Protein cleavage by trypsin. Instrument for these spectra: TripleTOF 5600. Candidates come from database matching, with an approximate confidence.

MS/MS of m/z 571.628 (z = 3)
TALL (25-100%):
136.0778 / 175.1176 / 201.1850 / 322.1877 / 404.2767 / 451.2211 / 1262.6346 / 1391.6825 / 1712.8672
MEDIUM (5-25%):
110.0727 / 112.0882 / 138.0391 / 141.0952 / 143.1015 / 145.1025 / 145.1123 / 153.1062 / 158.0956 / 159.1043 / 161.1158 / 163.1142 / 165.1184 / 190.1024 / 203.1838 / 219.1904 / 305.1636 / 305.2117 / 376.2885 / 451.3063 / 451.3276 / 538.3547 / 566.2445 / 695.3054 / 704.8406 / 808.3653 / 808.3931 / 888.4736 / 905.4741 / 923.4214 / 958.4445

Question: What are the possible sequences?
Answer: [+304.2054]-VTERDLEDEFR
Match probability: 99%

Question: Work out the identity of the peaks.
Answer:
* 175.1176 = y1+
* 322.1877 = y2+
* 451.2211 = y3+
* 566.2445 = y4+
* 695.3054 = y5+
* 808.3931 = y6+
* 923.4214 = y7+
* 404.2767 = b1+
* 1262.6346 = b8+
* 1391.6825 = b9+
* 305.1636 = y2-NH3+
* 888.4736 = b5-NH3+
* 376.2885 = a1+
* 1712.8672 = prec+
* 305.2117 = whole tag